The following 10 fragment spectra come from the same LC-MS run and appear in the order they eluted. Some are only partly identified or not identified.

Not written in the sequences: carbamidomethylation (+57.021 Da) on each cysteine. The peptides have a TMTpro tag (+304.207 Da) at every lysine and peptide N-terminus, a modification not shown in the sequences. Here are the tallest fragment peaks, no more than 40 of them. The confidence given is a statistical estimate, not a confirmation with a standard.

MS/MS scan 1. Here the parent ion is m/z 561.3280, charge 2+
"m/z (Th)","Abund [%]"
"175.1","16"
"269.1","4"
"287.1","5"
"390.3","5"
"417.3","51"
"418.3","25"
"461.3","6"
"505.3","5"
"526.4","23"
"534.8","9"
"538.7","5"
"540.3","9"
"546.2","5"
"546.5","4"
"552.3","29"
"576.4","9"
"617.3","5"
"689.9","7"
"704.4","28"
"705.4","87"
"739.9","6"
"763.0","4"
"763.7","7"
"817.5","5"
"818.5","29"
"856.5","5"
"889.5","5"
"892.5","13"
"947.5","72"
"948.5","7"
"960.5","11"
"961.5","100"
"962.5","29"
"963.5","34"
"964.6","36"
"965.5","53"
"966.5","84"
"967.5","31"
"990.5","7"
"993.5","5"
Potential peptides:
1) LSAEIER [99%]
Molecular formula: C42[13C]7H85N11[15N]2O16
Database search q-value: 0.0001
Measured neutral mass: 1120.641 Da
Residues the ladder does not order: none
Peak identities:
- 175.1: y1
- 287.1: y2-NH3
- 390.3: a1
- 417.3: y3
- 418.3: b1
- 505.3: b2
- 546.2: y4
- 552.3: parent-H2O++
- 576.4: b3
- 617.3: y5
- 704.4: y6
- 705.4: b4
- 818.5: b5
- 947.5: b6
- 948.5: b6 13C

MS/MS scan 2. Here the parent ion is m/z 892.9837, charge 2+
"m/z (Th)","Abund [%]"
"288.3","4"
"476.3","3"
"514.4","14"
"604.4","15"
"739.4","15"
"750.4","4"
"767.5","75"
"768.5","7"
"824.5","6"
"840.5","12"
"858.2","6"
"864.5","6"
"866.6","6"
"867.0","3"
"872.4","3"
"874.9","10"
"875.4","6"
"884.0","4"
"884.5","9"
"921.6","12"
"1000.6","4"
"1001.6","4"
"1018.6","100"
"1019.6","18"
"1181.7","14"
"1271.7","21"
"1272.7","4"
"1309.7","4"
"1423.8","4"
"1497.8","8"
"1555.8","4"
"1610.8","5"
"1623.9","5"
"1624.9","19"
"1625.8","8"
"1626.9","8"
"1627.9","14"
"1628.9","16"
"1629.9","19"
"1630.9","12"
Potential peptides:
1) GNQYPPGPGVPELR [99%]
Molecular formula: C74[13C]7H126N20[15N]2O23
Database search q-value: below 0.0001
Measured neutral mass: 1783.953 Da
Residues the ladder does not order: G7-V10, P11-E12
Peak identities:
- 288.3: y2
- 476.3: b2
- 514.4: y4
- 604.4: b3
- 739.4: a4
- 767.5: y7 or b4
- 824.5: y8
- 864.5: b5
- 884.0: parent-H2O++
- 921.6: y9
- 1018.6: y10
- 1019.6: y10 13C
- 1181.7: y11
- 1271.7: b10
- 1272.7: b10 13C
- 1309.7: y12
- 1423.8: y13
- 1497.8: b12
- 1610.8: b13

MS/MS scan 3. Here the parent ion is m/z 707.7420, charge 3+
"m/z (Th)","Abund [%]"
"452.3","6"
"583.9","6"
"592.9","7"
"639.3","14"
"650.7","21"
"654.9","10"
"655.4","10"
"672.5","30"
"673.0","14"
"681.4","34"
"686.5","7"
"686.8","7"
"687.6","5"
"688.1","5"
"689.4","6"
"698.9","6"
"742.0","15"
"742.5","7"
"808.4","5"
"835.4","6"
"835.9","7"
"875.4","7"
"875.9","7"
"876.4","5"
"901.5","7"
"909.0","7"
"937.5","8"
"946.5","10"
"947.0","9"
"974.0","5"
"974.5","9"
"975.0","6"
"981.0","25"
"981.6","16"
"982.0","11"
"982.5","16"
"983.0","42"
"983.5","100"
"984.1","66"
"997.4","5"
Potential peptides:
1) FVAGEEIKPVHMR [90%]
Molecular formula: C84[13C]14H159N21[15N]4O24S
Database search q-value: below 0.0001
Measured neutral mass: 2120.204 Da
Residues the ladder does not order: V2-E5, I7-K8, P9-M12
Peak identities:
- 452.3: b1
- 592.9: y7++
- 639.3: y5
- 808.4: b5
- 937.5: b6
- 974.5: b12++

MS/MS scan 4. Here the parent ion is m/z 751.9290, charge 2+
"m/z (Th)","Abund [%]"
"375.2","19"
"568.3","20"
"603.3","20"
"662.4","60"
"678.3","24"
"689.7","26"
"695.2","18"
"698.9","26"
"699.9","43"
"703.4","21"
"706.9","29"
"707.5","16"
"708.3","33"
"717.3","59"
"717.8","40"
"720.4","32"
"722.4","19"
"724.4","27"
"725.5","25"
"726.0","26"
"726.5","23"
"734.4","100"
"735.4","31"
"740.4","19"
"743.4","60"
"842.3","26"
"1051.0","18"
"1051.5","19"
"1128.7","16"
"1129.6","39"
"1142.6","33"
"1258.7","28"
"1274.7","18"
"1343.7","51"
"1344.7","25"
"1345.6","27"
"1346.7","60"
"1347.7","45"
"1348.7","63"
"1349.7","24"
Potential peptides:
1) GPAGTVLLDEAR [55%]
Measured neutral mass: 1501.843 Da
Peak identities:
- 375.2: y3
- 603.3: y5
- 743.4: parent-H2O++
- 1128.7: b9

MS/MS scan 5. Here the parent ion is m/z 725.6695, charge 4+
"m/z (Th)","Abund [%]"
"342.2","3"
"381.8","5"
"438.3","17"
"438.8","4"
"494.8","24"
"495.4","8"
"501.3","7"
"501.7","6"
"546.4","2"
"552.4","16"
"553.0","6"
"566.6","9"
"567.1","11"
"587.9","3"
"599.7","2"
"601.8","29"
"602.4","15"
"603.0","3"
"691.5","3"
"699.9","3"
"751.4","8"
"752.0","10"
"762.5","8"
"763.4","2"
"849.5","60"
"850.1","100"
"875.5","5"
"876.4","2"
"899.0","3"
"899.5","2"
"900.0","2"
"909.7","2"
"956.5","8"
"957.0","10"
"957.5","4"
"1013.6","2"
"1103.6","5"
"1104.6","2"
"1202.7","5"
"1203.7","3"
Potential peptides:
1) SGELALLDVPVPGCKPDGVLVR [90%]
Molecular formula: C117[13C]14H221N29[15N]4O37S
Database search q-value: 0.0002
Measured neutral mass: 2898.649 Da
Residues the ladder does not order: S1-L4, P10-V11, P12-R22
Peak identities:
- 438.3: b6++
- 494.8: b7++
- 552.4: b8++
- 567.1: y13+++
- 601.8: b9++
- 691.5: b4
- 699.9: b11++
- 751.4: y11++
- 762.5: b5
- 763.4: b5 13C
- 849.5: y13++
- 875.5: b6
- 876.4: b6 13C
- 899.0: y14++
- 957.0: y15++
- 1103.6: b8
- 1104.6: b8 13C
- 1202.7: b9
- 1203.7: b9 13C

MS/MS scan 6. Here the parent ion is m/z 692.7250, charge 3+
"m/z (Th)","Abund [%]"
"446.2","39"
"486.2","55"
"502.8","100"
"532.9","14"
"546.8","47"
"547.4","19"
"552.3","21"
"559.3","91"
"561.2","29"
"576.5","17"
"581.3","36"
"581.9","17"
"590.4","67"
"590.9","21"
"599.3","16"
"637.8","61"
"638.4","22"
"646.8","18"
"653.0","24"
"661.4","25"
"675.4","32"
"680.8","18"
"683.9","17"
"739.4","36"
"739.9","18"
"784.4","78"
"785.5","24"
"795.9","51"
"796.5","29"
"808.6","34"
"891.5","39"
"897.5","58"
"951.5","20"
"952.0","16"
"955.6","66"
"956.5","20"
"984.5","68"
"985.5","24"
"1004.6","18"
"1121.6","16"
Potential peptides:
1) LTAAFFHSIGQIPVDR [99%]
Molecular formula: C90[13C]7H151N23[15N]2O25
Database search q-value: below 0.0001
Measured neutral mass: 2075.153 Da
Residues the ladder does not order: L1-A4, P13-D15
Peak identities:
- 486.2: y4
- 546.8: b7++
- 552.3: y10-H2O++
- 561.2: y10++
- 581.3: b8-H2O++ or y5-H2O
- 590.4: b3 or b8++
- 599.3: y5
- 637.8: b9-H2O++
- 646.8: b9++
- 661.4: b4
- 675.4: b10++
- 739.4: b11++
- 784.4: y7
- 785.5: y7 13C
- 795.9: b12++
- 808.6: b5
- 897.5: y8
- 951.5: b15++
- 955.6: b6
- 956.5: b6 13C
- 984.5: y9
- 985.5: y9 13C
- 1121.6: y10

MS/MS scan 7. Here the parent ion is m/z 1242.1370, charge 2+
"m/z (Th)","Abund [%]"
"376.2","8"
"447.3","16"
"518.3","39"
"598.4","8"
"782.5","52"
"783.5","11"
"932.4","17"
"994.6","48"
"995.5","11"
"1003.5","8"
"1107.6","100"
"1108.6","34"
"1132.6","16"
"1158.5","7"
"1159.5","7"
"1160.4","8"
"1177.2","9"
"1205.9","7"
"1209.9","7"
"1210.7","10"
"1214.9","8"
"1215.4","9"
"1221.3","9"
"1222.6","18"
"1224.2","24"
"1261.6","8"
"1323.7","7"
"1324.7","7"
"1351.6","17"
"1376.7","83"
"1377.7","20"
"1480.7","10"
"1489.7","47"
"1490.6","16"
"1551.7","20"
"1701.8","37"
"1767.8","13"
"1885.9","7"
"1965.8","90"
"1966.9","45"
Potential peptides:
1) AAAPTSEAEEDLPDLALFYR [99%]
Molecular formula: C105[13C]7H172N24[15N]2O37
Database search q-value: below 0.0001
Measured neutral mass: 2482.259 Da
Residues the ladder does not order: P4-T5, S6-E7, P13-D14, L15-A16, L17-R20
Peak identities:
- 376.2: b1
- 447.3: b2
- 518.3: b3
- 598.4: y4
- 782.5: y6
- 783.5: y6 13C
- 932.4: b7
- 994.6: y8
- 995.5: y8 13C
- 1003.5: b8
- 1107.6: y9
- 1108.6: y9 13C
- 1132.6: b9
- 1222.6: y10
- 1261.6: b10
- 1351.6: y11
- 1376.7: b11
- 1377.7: b11 13C
- 1480.7: y12
- 1489.7: b12
- 1490.6: b12 13C
- 1551.7: y13
- 1701.8: b14
- 1767.8: y15
- 1885.9: b16
- 1965.8: y17
- 1966.9: y17 13C

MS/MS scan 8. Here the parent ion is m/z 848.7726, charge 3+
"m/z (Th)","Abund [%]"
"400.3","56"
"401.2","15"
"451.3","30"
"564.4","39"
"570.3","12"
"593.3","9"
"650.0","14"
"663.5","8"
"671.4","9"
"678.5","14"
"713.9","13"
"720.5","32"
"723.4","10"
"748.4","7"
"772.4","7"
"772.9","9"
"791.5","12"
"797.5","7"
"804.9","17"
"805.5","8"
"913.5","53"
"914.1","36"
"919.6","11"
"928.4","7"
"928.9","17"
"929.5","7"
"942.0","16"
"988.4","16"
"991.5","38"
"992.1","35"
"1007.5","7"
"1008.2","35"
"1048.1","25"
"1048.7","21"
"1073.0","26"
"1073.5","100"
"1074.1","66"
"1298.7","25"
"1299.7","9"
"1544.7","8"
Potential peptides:
1) EEVGPDDIADVVGSWTGIPAGR [90%]
Molecular formula: C105[13C]7H175N27[15N]2O38
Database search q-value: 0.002
Measured neutral mass: 2543.296 Da
Residues the ladder does not order: E1-E2, P5-V12, G13-W15, G17-I18, P19-R22
Peak identities:
- 400.3: y4
- 401.2: y4 13C
- 570.3: y6
- 671.4: y7
- 713.9: b11-H2O++
- 772.9: b12++
- 913.5: y18++
- 928.4: b15-H2O++
- 942.0: y19++
- 988.4: b16++
- 991.5: y20++
- 1007.5: b17-H2O++
- 1073.5: b18++

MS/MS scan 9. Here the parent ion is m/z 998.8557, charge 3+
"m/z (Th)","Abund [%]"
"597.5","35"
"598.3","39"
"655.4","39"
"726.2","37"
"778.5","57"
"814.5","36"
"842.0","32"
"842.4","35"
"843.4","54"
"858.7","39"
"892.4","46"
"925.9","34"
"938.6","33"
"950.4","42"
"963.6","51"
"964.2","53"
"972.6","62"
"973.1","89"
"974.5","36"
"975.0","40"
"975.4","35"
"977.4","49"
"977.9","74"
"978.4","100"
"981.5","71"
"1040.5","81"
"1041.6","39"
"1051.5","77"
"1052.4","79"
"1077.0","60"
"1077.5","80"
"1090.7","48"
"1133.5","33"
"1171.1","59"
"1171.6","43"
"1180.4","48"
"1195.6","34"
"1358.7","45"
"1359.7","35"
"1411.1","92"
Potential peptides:
1) LLNGLDDISITLQNEPDIASYETR [90%]
Molecular formula: C124[13C]7H213N31[15N]2O46
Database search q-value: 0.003
Measured neutral mass: 2993.545 Da
Residues the ladder does not order: L1-L5, D6-I10, T11-N14, P16-I18, S20-T23
Peak identities:
- 655.4: y5
- 726.2: y6
- 972.6: b15++
- 1051.5: y9
- 1090.7: y19++
- 1171.1: b19++
- 1180.4: y10
- 1358.7: b10
- 1359.7: b10 13C
- 1411.1: b23++

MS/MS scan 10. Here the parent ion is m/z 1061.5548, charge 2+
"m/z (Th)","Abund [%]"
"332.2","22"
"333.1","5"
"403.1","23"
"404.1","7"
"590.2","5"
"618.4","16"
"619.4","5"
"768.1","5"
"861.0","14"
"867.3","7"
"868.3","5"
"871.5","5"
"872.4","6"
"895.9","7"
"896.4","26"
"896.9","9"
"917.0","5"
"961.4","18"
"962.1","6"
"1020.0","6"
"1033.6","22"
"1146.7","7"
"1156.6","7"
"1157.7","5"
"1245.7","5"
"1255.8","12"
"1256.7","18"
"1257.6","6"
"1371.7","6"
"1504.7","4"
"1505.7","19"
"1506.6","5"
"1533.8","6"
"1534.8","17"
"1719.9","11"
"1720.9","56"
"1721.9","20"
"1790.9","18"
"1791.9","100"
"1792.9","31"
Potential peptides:
1) ALEPGVATLVDYWAPSE [90%]
Molecular formula: C92[13C]7H149N19[15N]2O30
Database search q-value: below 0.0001
Measured neutral mass: 2121.095 Da
Residues the ladder does not order: A1-E3, P4-V6, A7-L9, D11-Y12, P15-E17
Peak identities:
- 332.2: y3
- 403.1: y4
- 404.1: y4 13C
- 590.2: a3
- 618.4: b3
- 619.4: b3 13C
- 867.3: y7
- 871.5: b6
- 1156.6: b9
- 1157.7: b9 13C
- 1255.8: b10
- 1504.7: y14
- 1533.8: b12
- 1719.9: b13
- 1790.9: b14

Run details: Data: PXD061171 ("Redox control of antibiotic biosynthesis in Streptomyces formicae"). The biological material was derived from Streptomyces formicae. Sample conditions: material: whole-cell biomass; medium: SFM agar; time: 5 days growth. The digesting enzyme was trypsin. These are CID spectra acquired on Orbitrap Eclipse. Expect fragment mass errors of up to 0.5 m/z.